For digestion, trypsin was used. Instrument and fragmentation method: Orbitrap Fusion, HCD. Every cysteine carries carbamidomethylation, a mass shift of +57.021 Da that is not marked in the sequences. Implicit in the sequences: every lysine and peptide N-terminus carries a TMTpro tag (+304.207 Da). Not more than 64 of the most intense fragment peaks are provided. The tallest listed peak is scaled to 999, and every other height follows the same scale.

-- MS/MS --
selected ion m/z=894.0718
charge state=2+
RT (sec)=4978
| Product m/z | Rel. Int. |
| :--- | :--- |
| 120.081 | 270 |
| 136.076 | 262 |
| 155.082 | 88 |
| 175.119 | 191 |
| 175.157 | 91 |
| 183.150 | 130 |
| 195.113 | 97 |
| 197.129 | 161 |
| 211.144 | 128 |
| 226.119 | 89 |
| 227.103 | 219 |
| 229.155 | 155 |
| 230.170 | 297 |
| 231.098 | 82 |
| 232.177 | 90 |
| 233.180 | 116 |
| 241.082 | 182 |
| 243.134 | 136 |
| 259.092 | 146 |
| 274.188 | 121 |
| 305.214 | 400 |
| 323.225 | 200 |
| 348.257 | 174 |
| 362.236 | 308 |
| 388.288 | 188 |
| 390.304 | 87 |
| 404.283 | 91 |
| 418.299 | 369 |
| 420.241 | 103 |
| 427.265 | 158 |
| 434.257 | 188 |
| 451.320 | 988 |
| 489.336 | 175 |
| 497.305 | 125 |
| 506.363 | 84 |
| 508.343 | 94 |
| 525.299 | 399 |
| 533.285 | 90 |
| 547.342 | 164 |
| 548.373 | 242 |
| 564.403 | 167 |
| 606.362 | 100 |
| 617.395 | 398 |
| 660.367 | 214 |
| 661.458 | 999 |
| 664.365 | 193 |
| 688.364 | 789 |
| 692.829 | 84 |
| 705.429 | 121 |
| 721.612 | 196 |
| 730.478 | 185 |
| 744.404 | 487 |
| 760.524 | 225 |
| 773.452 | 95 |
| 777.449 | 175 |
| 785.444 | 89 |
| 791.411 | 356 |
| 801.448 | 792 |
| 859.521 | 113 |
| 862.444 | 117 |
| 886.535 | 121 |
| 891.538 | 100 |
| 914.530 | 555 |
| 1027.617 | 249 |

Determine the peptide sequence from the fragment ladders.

The 2+ precursor at m/z 894.0718 corresponds to a neutral mass of 1786.129 Da.

y series, C-terminal end first, starting from the mass of water plus a proton (19.018):
y1 451.320: +432.302 = K(+304.21)
y2 564.403: +113.083 = L/I
y3 661.458: +97.055 = P
y4 760.524: +99.066 = V
From: last y ion; to: whole peptide (MH+); difference: 1026.61 = residues not identified by this step

b ions read from the N-terminal end; the starting point is a proton (1.007):
b1 362.236: +361.229 = G with the terminal +304.21
b2 525.299: +163.063 = Y
b3 688.364: +163.065 = Y
b4 801.448: +113.084 = L/I
b5 914.530: +113.082 = L/I
b6 1027.617: +113.087 = L/I

Answer: the peptide is GYYIIIVPLK, with calculated mass 1786.125 Da. The masses do not tell L from I, so that choice is not read from the ladders.

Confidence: 99%
Annotated peaks:
| m/z | ion |
|---|---|
| 661.458 | y3 |
| 451.320 | y1 |
| 801.448 | b4 |
| 688.364 | b3 |
| 914.530 | b5 |
| 305.214 | whole tag |
| 525.299 | b2 |
| 362.236 | b1 |
| 136.076 | Imm-Y |
| 1027.617 | b6 |
| 760.524 | y4 |
| 660.367 | a3 |
| 564.403 | y2 |
| 197.129 | internal-VP |
| 183.150 | internal-PL-CO |
| 211.144 | internal-PL |
| 497.305 | a2 |
| 886.535 | a5 |
| 773.452 | a4 |